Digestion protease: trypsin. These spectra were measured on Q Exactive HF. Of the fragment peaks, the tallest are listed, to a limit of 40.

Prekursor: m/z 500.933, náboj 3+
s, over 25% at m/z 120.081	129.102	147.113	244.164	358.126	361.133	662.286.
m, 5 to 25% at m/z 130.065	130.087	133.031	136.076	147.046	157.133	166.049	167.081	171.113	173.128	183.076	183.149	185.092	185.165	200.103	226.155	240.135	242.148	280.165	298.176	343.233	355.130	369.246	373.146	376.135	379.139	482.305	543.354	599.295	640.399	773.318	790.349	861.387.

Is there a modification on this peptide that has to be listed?
Nope.

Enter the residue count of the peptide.
14 residues long.

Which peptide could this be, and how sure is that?
AQGRGEFDPSIVPK
Match confidence: high, 99%
Also possible: none

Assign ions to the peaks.
mz,ion
147.113,y1
244.164,y2
343.233,y3
543.354,y5
640.399,y6
200.103,b2
599.295,b6
861.387,b8
129.102,y1-18
130.087,y1-17
226.155,y2-18
183.076,b2-17
280.165,int. PSI-18
298.176,int. PSI
120.081,F immonium

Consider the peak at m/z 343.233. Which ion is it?
Ion y3 is the peak at m/z 343.233: the last 3 residues (VPK), charge 1+.

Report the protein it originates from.
Oxidoreductase tpcJ (tpcJ, Q4WQY8, Aspergillus fumigatus), residues 501 to 514.